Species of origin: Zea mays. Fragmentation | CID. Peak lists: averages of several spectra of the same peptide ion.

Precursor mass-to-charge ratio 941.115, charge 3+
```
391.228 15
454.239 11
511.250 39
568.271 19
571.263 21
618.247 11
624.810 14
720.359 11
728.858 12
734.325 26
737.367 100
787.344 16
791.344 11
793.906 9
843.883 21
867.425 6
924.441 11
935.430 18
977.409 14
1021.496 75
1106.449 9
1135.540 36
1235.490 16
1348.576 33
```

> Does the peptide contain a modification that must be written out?
None.

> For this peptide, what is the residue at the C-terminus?
Lysine [K].

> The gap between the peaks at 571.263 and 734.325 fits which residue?
The gap equals 163.062 and corresponds to tyrosine (Y), which has a residue mass of 163.063.

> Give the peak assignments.
391.228: y3 +PFK
720.359: y6 +NNT
867.425: y7 +F
924.441: y8 +G
1021.496: y9 +P
511.250: y9 2+
1135.540: y10 +N
568.271: y10 2+
624.810: y11 2+ +I
737.367: y13 2+ +PQ
793.906: y14 2+ +L
571.263: b5
734.325: b6 +Y
791.344: b7 +G
977.409: b9 +GE
1106.449: b10 +E
1235.490: b11 +E
1348.576: b12 +L
728.858: y13-NH3 2+
935.430: precursor-NH3 3+

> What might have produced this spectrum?
  ALEEQYGGEEELPQINPGFNNTPFK: 0.99

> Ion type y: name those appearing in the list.
y3, y6, y7, y8, y9, y10, y11, y13 and y14.